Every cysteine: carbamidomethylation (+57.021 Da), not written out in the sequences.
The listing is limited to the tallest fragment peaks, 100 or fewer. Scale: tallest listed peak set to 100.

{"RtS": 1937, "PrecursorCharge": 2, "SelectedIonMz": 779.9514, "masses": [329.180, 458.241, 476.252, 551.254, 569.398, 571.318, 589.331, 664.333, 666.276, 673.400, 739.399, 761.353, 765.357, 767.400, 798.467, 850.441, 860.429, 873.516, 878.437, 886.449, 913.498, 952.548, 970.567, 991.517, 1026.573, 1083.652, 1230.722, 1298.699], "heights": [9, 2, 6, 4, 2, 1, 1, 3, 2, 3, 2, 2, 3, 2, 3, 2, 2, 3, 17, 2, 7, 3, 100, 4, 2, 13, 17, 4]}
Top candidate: SLQFLPSIINASLR
Conf.: highly likely, 90%
Modified residues: none; Matched intensity: 70%; Cleavages seen: 5 of 13; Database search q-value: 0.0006; Order not shown by the fragments: S1-Q3, S7-I8, I9-R14
Fragment annotation:
- 329.18: b3
- 458.24: b4-H2O
- 476.25: b4
- 589.33: b5
- 673.40: y6
- 873.52: y8
- 970.57: y9
- 1083.65: y10
- 1230.72: y11

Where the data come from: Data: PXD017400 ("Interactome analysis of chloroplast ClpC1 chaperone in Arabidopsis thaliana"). The sample comes from Arabidopsis thaliana. Sample conditions: material: rosette leaf, StrepTactin affinity eluate. Protease: trypsin. Spectrometer: Q Exactive.